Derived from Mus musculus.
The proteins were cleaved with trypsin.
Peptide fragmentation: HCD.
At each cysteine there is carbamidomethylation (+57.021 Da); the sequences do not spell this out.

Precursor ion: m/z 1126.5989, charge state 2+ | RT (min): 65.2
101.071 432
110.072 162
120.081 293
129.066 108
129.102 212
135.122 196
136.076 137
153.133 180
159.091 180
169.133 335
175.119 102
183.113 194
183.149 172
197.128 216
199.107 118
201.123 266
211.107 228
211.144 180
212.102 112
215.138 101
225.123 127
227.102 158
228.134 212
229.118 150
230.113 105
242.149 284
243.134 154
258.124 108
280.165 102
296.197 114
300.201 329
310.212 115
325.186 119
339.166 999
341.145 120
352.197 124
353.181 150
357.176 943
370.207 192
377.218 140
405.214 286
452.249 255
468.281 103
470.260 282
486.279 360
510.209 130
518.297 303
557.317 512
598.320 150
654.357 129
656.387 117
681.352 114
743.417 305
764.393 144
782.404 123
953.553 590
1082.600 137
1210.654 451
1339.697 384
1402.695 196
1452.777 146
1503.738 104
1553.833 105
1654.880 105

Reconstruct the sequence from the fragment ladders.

The precursor sits at m/z 1126.5989 with charge 2+, so the neutral mass is 2251.183 Da.

In the y series, reading runs from the C-terminus and begins at water plus a proton (19.018):
y1 153.133: +134.115 = K(+6.02)
y2 300.201: +147.068 = F
y3 486.279: +186.078 = W
y4 557.317: +71.038 = A
y5 656.387: +99.070 = V
y6 743.417: +87.030 = S
y8 953.553: +210.136 = a gap (could be L/I + P, in either order)
y9 1082.600: +129.047 = E
y(n) 1210.654: +128.054 = a gap (could be Q, or A + G, in either order)
y(n) 1339.697: +129.043 = E
y(n) 1452.777: +113.080 = L/I
y(n) 1553.833: +101.056 = T
y(n) 1654.880: +101.047 = T
The gap from the last y ion to the whole peptide (MH+) is 597.31, which corresponds to a gap, not read here

With a proton (1.007) as the starting point, the b ladder from the N-terminus reads:
b2 229.118: +228.111 = a gap (could be D + L/I, or E + V, or M + P, in either order)
b3 357.176: +128.058 = Q
b4 470.260: +113.084 = L/I
b5 598.320: +128.060 = Q

From these steps alone: <228.111>QLQTTLE<128.054>E<210.136>SVAWFK[+6.0201]. L stands for leucine or isoleucine, which have the same mass.

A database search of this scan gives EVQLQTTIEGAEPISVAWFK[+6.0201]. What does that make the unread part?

228.111 = EV (calculated 228.111)
128.054 = GA (calculated 128.059)
210.136 = PI (calculated 210.137)
Peptide mass: 2251.183 Da (calculated).

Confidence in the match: 0.99
Fragment assignments: 101.071 imm. Q; 120.081 imm. F; 129.066 int GA; 135.122 y1-H2O; 153.133 y1; 159.091 imm. W; 183.149 int PI-CO; 197.128 int TI-H2O; 199.107 int EP-CO; 201.123 a2; 211.107 b2-H2O; 211.144 int PI; 212.102 int QT-H2O; 215.138 int TI; 225.123 int IE-H2O; 227.102 int EP; 228.134 int VQ; 229.118 b2; 230.113 int QT; 242.149 int QL; 243.134 int IE; 258.124 int AW; 300.201 y2; 339.166 b3-H2O; 357.176 b3; 370.207 int QLQ; 452.249 b4-H2O; 468.281 int PISVA; 470.260 b4; 486.279 y3; 557.317 y4; 598.320 b5; 654.357 int PISVAW; 656.387 y5; 681.352 b6-H2O; 743.417 y6; 782.404 b7-H2O; 953.553 y8; 1082.600 y9; 1210.654 y11; 1339.697 y12; 1452.777 y13; 1553.833 y14; 1654.880 y15